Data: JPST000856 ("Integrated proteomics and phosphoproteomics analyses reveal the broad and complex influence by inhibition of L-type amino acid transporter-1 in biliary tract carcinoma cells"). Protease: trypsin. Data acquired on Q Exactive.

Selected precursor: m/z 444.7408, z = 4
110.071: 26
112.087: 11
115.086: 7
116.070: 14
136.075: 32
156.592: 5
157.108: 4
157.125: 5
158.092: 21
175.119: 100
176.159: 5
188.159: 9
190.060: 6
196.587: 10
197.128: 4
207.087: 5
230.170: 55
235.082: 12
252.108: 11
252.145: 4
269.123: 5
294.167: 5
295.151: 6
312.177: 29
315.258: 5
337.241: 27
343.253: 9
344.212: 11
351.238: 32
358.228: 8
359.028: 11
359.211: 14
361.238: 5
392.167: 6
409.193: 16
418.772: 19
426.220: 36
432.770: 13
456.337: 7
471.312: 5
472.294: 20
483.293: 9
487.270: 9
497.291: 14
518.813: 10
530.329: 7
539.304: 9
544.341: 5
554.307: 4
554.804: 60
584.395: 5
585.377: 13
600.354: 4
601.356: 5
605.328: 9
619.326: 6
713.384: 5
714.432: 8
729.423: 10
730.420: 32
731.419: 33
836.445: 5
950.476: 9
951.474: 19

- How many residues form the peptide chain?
  Number of residues: 10.

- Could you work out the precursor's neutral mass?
  (m/z − 1.00728) × 4 = 1774.934 Da.

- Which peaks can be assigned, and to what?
  175.119 y1 | 312.177 y2 | 156.592 y2++ | 426.220 y3 | 539.304 y4 | 344.212 b1 | 351.238 b2++ | 432.770 b3++ | 497.291 b4++ | 554.804 b5++ | 619.326 b6++ | 157.108 y1-H2O | 158.092 y1-NH3 | 294.167 y2-H2O | 295.151 y2-NH3 | 409.193 y3-NH3 | 252.108 NH internal | 110.071 immonium H | 112.087 immonium R-NH3 | 136.075 immonium Y | 230.170 tag ion

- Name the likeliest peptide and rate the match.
  * [TMT6plex]-NK[TMT6plex]YEDEINHR (prob. 0.99)

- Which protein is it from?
  Keratin, type II cytoskeletal 7 (KRT7, P08729), residues 178 to 187.

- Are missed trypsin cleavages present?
  missed=1; after K2.